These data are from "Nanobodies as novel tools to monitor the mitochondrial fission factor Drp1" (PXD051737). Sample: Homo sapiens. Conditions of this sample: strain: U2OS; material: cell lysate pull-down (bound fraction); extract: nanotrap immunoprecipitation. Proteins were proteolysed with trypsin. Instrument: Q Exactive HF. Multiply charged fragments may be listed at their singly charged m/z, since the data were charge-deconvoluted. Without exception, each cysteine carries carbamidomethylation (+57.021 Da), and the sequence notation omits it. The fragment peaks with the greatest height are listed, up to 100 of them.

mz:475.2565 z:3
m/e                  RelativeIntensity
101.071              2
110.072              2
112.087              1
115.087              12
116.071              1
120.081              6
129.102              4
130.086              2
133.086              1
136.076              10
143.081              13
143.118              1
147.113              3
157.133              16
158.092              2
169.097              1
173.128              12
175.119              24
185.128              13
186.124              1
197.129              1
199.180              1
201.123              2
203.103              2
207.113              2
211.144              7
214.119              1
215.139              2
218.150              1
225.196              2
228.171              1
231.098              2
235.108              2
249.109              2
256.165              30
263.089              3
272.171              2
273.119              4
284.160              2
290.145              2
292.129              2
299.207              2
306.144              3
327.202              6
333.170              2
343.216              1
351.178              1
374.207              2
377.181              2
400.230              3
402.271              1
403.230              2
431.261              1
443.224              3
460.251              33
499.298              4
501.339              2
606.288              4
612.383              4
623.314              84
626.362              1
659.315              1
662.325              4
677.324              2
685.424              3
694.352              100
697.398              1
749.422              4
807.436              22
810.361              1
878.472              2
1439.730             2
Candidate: TTTRYAIRCGPK
Confidence: 0.85
Alternative assignments: something unlisted (0.15)
Modifications: only the fixed ones
Formula: C60H102N20O18S
Theoretical neutral mass: 1422.7402 Da
Precursor mass error: +5.3 ppm
Backbone bonds with an ion: 7 of 11
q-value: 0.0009
Protein: C2 domain-containing protein 3 (C2CD3, Q4AC94)
Species: Homo sapiens
Order not shown by the fragments: R8-P11
Peak annotations:
112.087 immonium R-17
129.102 y1-18
130.086 y1-17
136.076 immonium Y
147.113 y1
157.133 int(AI-28)
185.128 int(AI)
203.103 b2
207.113 int(YA-28)
235.108 int(YA)
284.160 y3-17
374.207 y9(3+)
443.224 b4-17
460.251 b4
606.288 b5-17
623.314 b5
677.324 b6-17
694.352 b6
807.436 b7